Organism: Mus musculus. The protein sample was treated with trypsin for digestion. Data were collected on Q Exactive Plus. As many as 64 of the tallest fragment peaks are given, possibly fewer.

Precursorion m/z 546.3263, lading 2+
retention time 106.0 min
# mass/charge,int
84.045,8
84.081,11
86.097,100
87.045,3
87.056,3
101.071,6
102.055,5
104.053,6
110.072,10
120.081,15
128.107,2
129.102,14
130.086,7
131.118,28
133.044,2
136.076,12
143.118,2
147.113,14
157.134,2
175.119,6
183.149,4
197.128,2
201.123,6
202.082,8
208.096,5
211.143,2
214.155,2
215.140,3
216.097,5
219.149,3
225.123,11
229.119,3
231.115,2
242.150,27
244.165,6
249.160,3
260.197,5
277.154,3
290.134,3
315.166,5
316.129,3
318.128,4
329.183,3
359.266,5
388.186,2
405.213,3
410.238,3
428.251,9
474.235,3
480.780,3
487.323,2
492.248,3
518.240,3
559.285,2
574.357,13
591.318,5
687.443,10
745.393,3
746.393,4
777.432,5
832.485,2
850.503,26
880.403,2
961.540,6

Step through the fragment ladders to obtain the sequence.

The precursor at m/z 546.3263, charge 2+, has a neutral mass of 1090.638 Da.

y ions in order from the C-terminus, measured from water plus a proton (19.018):
y1 147.113: +128.095 = K
y2 260.197: +113.084 = L/I
y3 359.266: +99.069 = V
y4 487.323: +128.057 = Q
y5 574.357: +87.034 = S
y6 687.443: +113.086 = L/I
y7 850.503: +163.060 = Y
Last y -> MH+ (whole peptide): 241.14 = a gap that may be L/I + Q (this step gives no order)

For the b series, read from the N-terminus and start from a proton (1.007):
b2 242.150: +241.143 = a gap that may be L/I + Q (this step gives no order)
b3 405.213: +163.063 = Y

Reading, N- to C-terminus: (241.143 Da)YLSQVLK (unresolved stretches are given as masses). I and L are not distinguished.

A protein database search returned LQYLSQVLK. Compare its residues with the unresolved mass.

- LQ: calculated 241.143, observed 241.143
The peptide's calculated mass is 1090.639 Da.

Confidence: 0.99
Marked peaks:
84.045: imm Q-NH3
84.081: imm K-NH3
86.097: imm L/I
101.071: imm Q
129.102: y1-H2O
130.086: y1-NH3
136.076: imm Y
147.113: y1
201.123: int LS
214.155: a2
216.097: int SQ
225.123: b2-NH3
242.150: b2
244.165: y4 2+
249.160: int YL-CO
260.197: y2
277.154: int YL
315.166: int SQV
329.183: int LSQ
359.266: y3
388.186: b3-NH3
405.213: b3
428.251: int LSQV
480.780: y8-H2O 2+
487.323: y4
492.248: int QYLS
574.357: y5
687.443: y6
832.485: y7-H2O
850.503: y7
961.540: y8-NH3